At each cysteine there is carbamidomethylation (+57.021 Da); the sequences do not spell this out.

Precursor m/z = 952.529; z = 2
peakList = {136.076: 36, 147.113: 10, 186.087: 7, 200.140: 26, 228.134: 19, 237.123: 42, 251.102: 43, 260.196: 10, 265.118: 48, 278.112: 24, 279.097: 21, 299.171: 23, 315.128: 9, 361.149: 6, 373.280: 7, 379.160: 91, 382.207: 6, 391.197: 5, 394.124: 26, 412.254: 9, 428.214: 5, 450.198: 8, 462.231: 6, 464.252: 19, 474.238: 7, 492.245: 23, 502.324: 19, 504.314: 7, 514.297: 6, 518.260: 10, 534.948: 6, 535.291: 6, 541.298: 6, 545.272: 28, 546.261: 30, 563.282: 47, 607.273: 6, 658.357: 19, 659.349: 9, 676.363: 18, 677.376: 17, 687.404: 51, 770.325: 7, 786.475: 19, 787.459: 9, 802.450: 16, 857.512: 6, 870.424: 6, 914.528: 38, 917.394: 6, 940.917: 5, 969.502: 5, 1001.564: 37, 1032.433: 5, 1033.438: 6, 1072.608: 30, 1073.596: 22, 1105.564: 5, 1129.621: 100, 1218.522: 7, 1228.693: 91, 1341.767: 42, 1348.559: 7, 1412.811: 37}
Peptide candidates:
#1 TYNIAIVGASGAVGQELIK (confident, 99%)
Calculated monoisotopic mass: 1903.0415 Da; Backbone bonds with an ion: 16 of 18; Protein: Aspartate-semialdehyde dehydrogenase (asd, A0A1A9HBR1); Order taken from the database: T1-Y2, G14-Q15
Interpreted peaks:
136.076,Imm-Y
147.113,y1
186.087,int GQ
200.140,int NI-CO
228.134,int NI
237.123,a2
260.196,y2
265.118,b2
278.112,int YN
299.171,int NIA
315.128,int GQE
361.149,b3-H2O
373.280,y3
379.160,b3
391.197,int YNI
412.254,int NIAI
428.214,int GQEL
462.231,int YNIA
464.252,a4
474.238,b4-H2O
492.245,b4
502.324,y4
535.291,a5
545.272,b5-H2O
546.261,b5-NH3
563.282,b5
658.357,b6-H2O
659.349,b6-NH3
676.363,b6
687.404,y6
786.475,y7
857.512,y8
914.528,y9
1001.564,y10
1072.608,y11
1129.621,y12
1228.693,y13
1341.767,y14
1412.811,y15

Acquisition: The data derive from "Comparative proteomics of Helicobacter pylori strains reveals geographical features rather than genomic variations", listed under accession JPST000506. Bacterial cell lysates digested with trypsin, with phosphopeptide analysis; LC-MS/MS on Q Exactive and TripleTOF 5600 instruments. Recorded for this sample: organism: Helicobacter pylori. The enzyme used for digestion was trypsin.